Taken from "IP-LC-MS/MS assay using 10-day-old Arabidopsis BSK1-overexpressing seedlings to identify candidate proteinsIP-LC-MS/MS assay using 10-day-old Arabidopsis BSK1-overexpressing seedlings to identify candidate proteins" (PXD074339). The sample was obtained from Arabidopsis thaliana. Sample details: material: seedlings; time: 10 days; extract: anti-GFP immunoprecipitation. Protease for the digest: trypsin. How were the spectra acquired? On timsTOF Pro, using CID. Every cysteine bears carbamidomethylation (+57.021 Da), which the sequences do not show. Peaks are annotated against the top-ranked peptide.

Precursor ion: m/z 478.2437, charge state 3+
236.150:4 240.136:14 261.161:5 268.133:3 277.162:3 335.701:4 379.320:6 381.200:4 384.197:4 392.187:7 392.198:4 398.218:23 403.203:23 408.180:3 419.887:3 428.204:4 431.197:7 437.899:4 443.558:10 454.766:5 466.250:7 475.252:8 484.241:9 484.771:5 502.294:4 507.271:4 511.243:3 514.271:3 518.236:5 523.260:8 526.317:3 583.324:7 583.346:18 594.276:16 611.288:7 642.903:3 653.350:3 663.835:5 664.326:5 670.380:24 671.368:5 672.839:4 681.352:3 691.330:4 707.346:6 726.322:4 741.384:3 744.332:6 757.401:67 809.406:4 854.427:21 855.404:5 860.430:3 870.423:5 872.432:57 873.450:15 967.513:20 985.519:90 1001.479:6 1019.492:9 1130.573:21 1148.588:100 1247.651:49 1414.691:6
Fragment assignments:
mz,ion
261.161,y2
398.218,y3
526.317,y4
583.346,y5
670.380,y6
757.401,y7
872.432,y8
985.519,y9
1148.588,y10
1247.651,y11
681.352,y12^2
653.350,y6-17
854.427,y8-18
855.404,y8-17
428.204,y8-17^2
967.513,y9-18
1130.573,y10-18
672.839,y12-17^2
268.133,b3-17
431.197,b4-17
392.187,internal-YLD
Likeliest peptide: ANVYLDSSGKHNK 0.99
Calculated monoisotopic mass: 1431.7106 Da; Error: -1.0 ppm; Matched intensity: 67%; Backbone bonds with an ion: 11 of 12